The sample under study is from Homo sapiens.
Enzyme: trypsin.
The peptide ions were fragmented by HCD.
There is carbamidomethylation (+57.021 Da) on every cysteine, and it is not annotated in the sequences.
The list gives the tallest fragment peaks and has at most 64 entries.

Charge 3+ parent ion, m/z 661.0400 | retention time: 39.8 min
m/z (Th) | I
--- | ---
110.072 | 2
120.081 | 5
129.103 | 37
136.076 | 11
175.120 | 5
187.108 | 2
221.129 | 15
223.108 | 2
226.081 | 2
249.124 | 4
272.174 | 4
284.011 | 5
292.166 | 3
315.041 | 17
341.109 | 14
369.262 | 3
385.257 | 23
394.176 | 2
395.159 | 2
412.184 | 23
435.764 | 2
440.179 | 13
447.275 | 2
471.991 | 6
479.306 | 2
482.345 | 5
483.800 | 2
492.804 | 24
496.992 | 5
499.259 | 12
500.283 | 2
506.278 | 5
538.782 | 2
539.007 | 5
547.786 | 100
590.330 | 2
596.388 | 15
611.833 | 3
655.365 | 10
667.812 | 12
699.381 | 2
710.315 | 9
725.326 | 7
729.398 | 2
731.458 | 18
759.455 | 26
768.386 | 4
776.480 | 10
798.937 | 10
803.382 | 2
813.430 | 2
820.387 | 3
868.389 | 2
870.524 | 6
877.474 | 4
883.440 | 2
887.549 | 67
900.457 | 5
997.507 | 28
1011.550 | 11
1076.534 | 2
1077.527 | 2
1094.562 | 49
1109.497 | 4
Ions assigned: 547.786 y10++, 887.549 b7+, 1094.562 y10+, 997.507 y9+, 759.455 b6+, 492.804 b8++, 385.257 y3+, 731.458 a6+, 596.388 b5+, 499.259 y9++, 136.076 Y immonium, 798.937 b14++, 655.365 prec-NH3+++, 870.524 b7-NH3+, 900.457 y8+, 482.345 b4+, 175.120 y1+, 272.174 y2+, 292.166 internal YK, 369.262 b3+, 611.833 y11++, 435.764 b7-NH3++, 699.381 y6+, 813.430 y7+, 1077.527 y10-NH3+, 500.283 y4+, 483.800 b8-H2O++, 538.782 y10-H2O++
Best candidate: RLVLNYKPPSNAQDLPR
Probability correct: 0.99
Modified residues: none
Chemical formula: C88H145N27O25
Calculated mass: 1980.0905 Da
Precursor mass error: +3.9 ppm
Bond coverage: 13 of 16
From protein: Ubiquitin carboxyl-terminal hydrolase 25 (USP25, Q9UHP3)
Position in protein: 195-211